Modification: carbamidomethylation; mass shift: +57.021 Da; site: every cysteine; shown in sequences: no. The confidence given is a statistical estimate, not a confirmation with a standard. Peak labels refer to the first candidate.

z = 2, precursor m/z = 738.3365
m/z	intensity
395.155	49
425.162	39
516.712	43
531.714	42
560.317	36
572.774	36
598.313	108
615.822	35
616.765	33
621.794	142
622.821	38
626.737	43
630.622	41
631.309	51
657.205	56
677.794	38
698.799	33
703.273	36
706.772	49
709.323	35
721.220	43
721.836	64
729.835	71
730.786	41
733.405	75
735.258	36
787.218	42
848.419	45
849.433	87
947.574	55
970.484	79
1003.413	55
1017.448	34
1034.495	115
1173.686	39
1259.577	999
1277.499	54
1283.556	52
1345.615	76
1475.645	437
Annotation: 733.41 (y6), 848.42 (y7 +D), 1034.50 (y9 +GE), 1003.41 (b9), 1017.45 (y9-NH3), 572.77 (y10-H2O++), 621.79 (y11-NH3++), 425.16 (b4-NH3), 1283.56 (b12-H2O), 729.84 (parent-NH3++)
Best hit: ESPQGEDM(ox)LNAIR
Probability: 90%
Formula: C59H98N18O24S
Precursor error: -9.3 ppm
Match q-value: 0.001
Protein match: Protein MTSS 1 (Mtss1, Q8R1S4)
Residues: 728-740
Species: Mus musculus
Neutral mass: 1474.658 Da
Residues the ladder does not order: E1-Q4, G5-E6, M8-L9, N10-R13

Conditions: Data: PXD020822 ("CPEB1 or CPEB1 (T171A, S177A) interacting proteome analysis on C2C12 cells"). Source species: Mus musculus. Sample details: strain: C2C12; material: myoblast cells; treatment: mVenus antibody immunoprecipitation; time: 48 hours after transfection; medium: DMEM with 10% fetal bovine serum. Enzymatic digestion was performed using trypsin. Spectra from timsTOF Pro.